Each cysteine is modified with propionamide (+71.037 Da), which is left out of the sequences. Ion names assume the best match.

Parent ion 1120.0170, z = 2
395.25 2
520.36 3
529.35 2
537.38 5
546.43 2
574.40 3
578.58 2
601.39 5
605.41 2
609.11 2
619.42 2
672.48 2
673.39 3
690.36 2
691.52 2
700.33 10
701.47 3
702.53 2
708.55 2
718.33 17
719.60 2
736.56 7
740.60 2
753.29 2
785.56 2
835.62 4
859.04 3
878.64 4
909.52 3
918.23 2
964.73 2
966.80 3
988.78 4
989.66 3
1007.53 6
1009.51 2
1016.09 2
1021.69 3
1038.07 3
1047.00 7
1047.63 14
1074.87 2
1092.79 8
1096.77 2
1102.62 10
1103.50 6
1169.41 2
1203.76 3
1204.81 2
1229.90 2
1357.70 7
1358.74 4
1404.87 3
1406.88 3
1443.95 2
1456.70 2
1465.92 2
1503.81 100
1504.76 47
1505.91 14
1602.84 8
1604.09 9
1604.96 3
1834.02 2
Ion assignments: 672.48 [y5]; 835.62 [y6 +Y]; 964.73 [y7 +E]; 1092.79 [y9 +GA]; 1406.88 [y12 +GEQ]; 1503.81 [y13 +P]; 1602.84 [y14 +V]; 736.56 [b7]; 1404.87 [b14]; 1203.76 [y10-NH3]; 619.42 [b6-H2O]; 718.33 [b7-H2O]; 395.25 [a4]; 708.55 [a7]; 1504.76 [y13 isotope]
Likeliest peptide: YDGSTIVPGEQGAEYQHFIQ (0.99)
Monoisotopic mass: 2238.0229 Da; Mass error: -1.6 ppm; Bonds covered: 7 of 19; Measured neutral mass: 2238.019 Da; Cleavage: one end was not made by the enzyme; Order taken from the database: Y1-I6, G9-Q11, G12-A13, Q16-Q20

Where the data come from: Taxonomy: Homo sapiens. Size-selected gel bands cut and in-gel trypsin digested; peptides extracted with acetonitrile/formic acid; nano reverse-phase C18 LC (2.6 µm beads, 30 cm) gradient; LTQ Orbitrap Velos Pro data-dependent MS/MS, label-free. Recorded for this sample: material: neurons. Cleavage enzyme: trypsin. The instrument was LTQ Orbitrap Velos, and the fragmentation method was CID. MS2 resolution: low (0.5 m/z tolerance).